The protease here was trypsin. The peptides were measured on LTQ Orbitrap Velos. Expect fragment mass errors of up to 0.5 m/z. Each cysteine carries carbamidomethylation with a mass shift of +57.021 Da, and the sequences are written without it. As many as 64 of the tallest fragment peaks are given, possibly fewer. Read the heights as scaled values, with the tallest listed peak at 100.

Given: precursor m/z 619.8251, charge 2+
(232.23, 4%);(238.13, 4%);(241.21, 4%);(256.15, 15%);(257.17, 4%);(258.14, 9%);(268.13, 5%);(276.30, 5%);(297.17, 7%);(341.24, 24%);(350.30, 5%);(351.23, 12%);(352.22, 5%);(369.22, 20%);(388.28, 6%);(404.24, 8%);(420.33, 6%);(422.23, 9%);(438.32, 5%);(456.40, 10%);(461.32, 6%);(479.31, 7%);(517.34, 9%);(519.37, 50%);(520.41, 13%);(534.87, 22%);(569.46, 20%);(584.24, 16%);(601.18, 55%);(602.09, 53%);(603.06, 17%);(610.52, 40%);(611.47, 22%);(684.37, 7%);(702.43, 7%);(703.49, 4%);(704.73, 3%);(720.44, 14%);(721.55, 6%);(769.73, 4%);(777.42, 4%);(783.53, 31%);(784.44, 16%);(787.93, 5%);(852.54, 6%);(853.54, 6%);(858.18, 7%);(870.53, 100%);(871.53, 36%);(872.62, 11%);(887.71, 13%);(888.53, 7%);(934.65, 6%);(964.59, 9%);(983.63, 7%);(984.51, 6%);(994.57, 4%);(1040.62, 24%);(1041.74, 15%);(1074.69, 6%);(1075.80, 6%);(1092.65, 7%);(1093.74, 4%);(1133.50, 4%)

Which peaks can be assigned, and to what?
238.13,b3-H2O
256.15,b3
258.14,y2-NH3
341.24,a4
351.23,b4-H2O
369.22,b4
404.24,y3-H2O
422.23,y3
438.32,b5-H2O
456.40,b5
519.37,y4
520.41,y4 isotope
569.46,y10++
610.52,p-H2O++
702.43,b7-H2O
703.49,b7-H2O isotope
720.44,b7
721.55,b7 isotope
783.53,y6
784.44,y6 isotope
852.54,y7-H2O
870.53,y7
871.53,y7 isotope
964.59,b9
983.63,y8
1040.62,y9
1041.74,y9 isotope
1074.69,b10-H2O
1092.65,b10
1093.74,b10 isotope

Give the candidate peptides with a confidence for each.
TPGLSYTPFQK
Estimated confidence: 99%

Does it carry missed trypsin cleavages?
No missed cleavages.

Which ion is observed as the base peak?
At m/z 870.53 the ion is y7, which denotes the last 7 residues (SYTPFQK), charge 1+.